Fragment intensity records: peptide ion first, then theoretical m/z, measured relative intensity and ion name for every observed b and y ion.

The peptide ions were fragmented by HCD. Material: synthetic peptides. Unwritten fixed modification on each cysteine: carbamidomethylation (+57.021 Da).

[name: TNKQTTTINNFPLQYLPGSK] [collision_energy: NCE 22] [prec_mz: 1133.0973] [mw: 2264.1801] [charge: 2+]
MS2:
344.19 / 6 "b3"
388.22 / 100 "y4"
472.25 / 11 "b4"
501.30 / 16 "y5"
573.30 / 5 "b5"
664.37 / 11 "y6"
674.35 / 8 "b6"
775.39 / 5 "b7"
792.43 / 6 "y7"
888.48 / 22 "b8"
1002.56 / 37 "y9"
1025.55 / 10 "y18++"
1060.04 / 6 "b19++"
1116.56 / 17 "b10"
1149.63 / 10 "y10"
1263.63 / 22 "b11"
1263.67 / 22 "y11"
1377.72 / 26 "y12"
1490.80 / 6 "y13"
1591.85 / 8 "y14"
1601.83 / 5 "b14"
1692.90 / 5 "y15"
1764.89 / 5 "b15"

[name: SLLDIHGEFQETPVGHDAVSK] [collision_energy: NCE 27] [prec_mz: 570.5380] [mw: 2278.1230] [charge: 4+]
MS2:
147.11 / 3 "y1"
201.12 / 30 "b2"
234.14 / 3 "y2"
314.21 / 2 "b3"
328.67 / 1 "y6++"
333.21 / 1 "y3"
357.18 / 2 "y7++"
404.25 / 2 "y4"
406.72 / 1 "y8++"
423.21 / 1 "y12+++"
429.23 / 1 "b4"
455.24 / 28 "y9++"
472.24 / 1 "y13+++"
505.77 / 11 "y10++"
506.76 / 1 "b9++"
519.28 / 2 "y5"
579.94 / 7 "y16+++"
617.64 / 15 "y17+++"
634.32 / 2 "y12++"
635.31 / 1 "b11++"
655.98 / 17 "y18+++"
693.68 / 100 "y19+++"
707.85 / 2 "y13++"
713.36 / 9 "y7"
731.37 / 2 "y20+++"
800.88 / 7 "y15++"
812.40 / 4 "b15++"
812.43 / 4 "y8"
865.44 / 2 "b8"
869.41 / 3 "y16++"
909.48 / 21 "y9"
1010.53 / 2 "y10"
1012.51 / 1 "b9"
1139.57 / 1 "y11"
1140.57 / 1 "b10"

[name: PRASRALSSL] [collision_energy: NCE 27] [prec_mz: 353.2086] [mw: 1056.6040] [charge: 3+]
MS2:
132.10 / 39 "y1"
219.13 / 10 "y2"
254.16 / 5 "b2"
284.67 / 10 "b5++"
320.19 / 12 "b6++"
376.73 / 20 "b7++"
402.73 / 4 "y8++"
420.25 / 51 "b8++"
463.76 / 100 "b9++"
804.46 / 1 "y8"
839.48 / 2 "b8"

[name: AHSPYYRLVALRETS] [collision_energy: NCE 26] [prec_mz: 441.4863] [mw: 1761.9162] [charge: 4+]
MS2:
106.05 / 100 "y1"
209.10 / 84 "b2"
292.48 / 13 "b7+++"
296.14 / 31 "b3"
438.21 / 27 "b7++"
476.60 / 14 "b12+++"
492.24 / 49 "y4"
494.75 / 79 "b8++"
519.62 / 35 "b13+++"
544.29 / 66 "b9++"
553.30 / 81 "b14+++"
579.81 / 51 "b10++"
604.34 / 81 "y10++"
605.33 / 64 "y5"
676.36 / 30 "y6"
734.40 / 14 "y12++"
846.45 / 9 "y14++"

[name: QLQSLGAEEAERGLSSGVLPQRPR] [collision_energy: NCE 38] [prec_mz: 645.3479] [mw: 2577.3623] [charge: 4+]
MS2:
175.12 / 10 "y1"
214.64 / 2 "y3++"
242.15 / 14 "b2"
272.17 / 6 "y2"
327.20 / 15 "y5++"
370.21 / 3 "b3"
383.74 / 6 "y6++"
474.95 / 5 "y13+++"
541.64 / 7 "y15+++"
548.81 / 3 "y10++"
556.33 / 3 "y4"
584.66 / 6 "y16+++"
627.67 / 9 "y17+++"
633.87 / 5 "y12++"
651.35 / 9 "y18+++"
653.38 / 24 "y5"
670.36 / 100 "y19+++"
708.05 / 30 "y20+++"
711.92 / 3 "y13++"
737.06 / 57 "y21+++"
766.47 / 3 "y6"
779.75 / 19 "y22+++"
817.44 / 4 "y23+++"
876.48 / 4 "y16++"
941.00 / 5 "y17++"
976.52 / 3 "y18++"
1005.03 / 12 "y19++"
1061.57 / 3 "y20++"

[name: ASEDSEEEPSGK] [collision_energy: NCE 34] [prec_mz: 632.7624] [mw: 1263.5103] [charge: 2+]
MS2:
147.11 / 8 "y1"
159.08 / 19 "b2"
204.13 / 14 "y2"
288.12 / 2 "b3"
291.17 / 10 "y3"
388.22 / 100 "y4"
403.15 / 2 "b4"
517.26 / 18 "y5"
646.30 / 22 "y6"
775.35 / 16 "y7"
862.38 / 31 "y8"
977.41 / 39 "y9"
1106.45 / 17 "y10"
1193.48 / 3 "y11"

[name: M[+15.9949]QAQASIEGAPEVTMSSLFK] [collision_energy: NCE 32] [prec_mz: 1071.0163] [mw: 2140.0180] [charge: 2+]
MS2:
276.10 / 57 "b2"
347.14 / 55 "b3"
475.20 / 16 "b4"
494.30 / 9 "y4"
546.23 / 29 "b5"
581.33 / 9 "y5"
712.37 / 13 "y6"
813.42 / 30 "y7"
1138.58 / 100 "y10"
1209.62 / 16 "y11"
1266.64 / 55 "y12"
1395.68 / 46 "y13"
1508.77 / 15 "y14"
1595.80 / 30 "y15"
1666.84 / 14 "y16"

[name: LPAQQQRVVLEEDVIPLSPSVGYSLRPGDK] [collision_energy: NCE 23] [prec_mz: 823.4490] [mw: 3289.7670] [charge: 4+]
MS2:
147.11 / 3 "y1"
211.14 / 6 "b2"
282.18 / 2 "b3"
410.24 / 2 "b4"
411.73 / 1 "b7++"
416.21 / 5 "y4"
461.27 / 4 "b8++"
496.76 / 3 "y9++"
510.80 / 11 "b9++"
524.95 / 9 "y15+++"
538.30 / 1 "b5"
546.30 / 3 "y10++"
562.65 / 1 "y16+++"
567.34 / 7 "b10++"
572.32 / 1 "y5"
589.81 / 1 "y11++"
631.86 / 8 "b11++"
638.34 / 24 "y12++"
666.36 / 1 "b6"
681.85 / 12 "y13++"
685.40 / 2 "y6"
696.39 / 8 "b12++"
738.40 / 4 "y14++"
753.90 / 46 "b13++"
772.43 / 4 "y7"
786.92 / 100 "y15++"
803.43 / 54 "b14++"
843.46 / 17 "y16++"
859.98 / 31 "b15++"
893.00 / 4 "y17++"
908.50 / 2 "b16++"
921.53 / 1 "b8"
935.49 / 4 "y8"
950.51 / 8 "y18++"
965.04 / 3 "b17++"
992.52 / 15 "y9"
1003.87 / 1 "y27+++"
1008.56 / 4 "b18++"
1015.03 / 6 "y19++"
1020.59 / 5 "b9"
1027.55 / 3 "y28+++"
1059.90 / 2 "y29+++"
1079.55 / 5 "y20++"
1091.58 / 4 "y10"
1133.68 / 2 "b10"
1136.10 / 3 "y21++"
1178.62 / 3 "y11"
1275.67 / 10 "y12"
1362.70 / 3 "y13"
1572.84 / 4 "y15"
1605.86 / 2 "b14"
1718.94 / 4 "b15"

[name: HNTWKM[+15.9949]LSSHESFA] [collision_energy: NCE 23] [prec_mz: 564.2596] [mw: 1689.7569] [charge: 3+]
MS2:
237.12 / 52 "y2"
252.11 / 18 "b2"
407.69 / 22 "b6++"
464.23 / 44 "b7++"
512.72 / 22 "y9++"
539.24 / 45 "b4"
667.33 / 58 "b5"
684.31 / 37 "b11++"
720.33 / 19 "y12++"
727.83 / 100 "b12++"
764.32 / 31 "y7"
777.36 / 31 "y13++"
801.36 / 24 "b13++"
877.41 / 21 "y8"

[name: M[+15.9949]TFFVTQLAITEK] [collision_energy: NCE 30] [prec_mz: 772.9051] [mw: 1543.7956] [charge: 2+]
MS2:
147.11 / 11 "y1"
249.09 / 100 "b2"
276.16 / 7 "y2"
377.20 / 47 "y3"
396.16 / 52 "b3"
490.29 / 22 "y4"
543.23 / 15 "b4"
561.32 / 28 "y5"
642.30 / 5 "b5"
674.41 / 20 "y6"
802.47 / 19 "y7"
903.51 / 90 "y8"
1002.58 / 58 "y9"
1149.65 / 63 "y10"
1296.72 / 36 "y11"
1397.77 / 6 "y12"

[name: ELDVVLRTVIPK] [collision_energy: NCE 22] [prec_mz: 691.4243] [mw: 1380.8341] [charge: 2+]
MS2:
147.11 / 1 "y1"
244.17 / 96 "y2"
357.25 / 7 "y3"
512.85 / 13 "y9++"
569.85 / 2 "b10++"
570.36 / 2 "y10++"
626.90 / 7 "y11++"
713.47 / 2 "y6"
826.55 / 3 "y7"
925.62 / 7 "y8"
1025.60 / 12 "b9"
1138.68 / 100 "b10"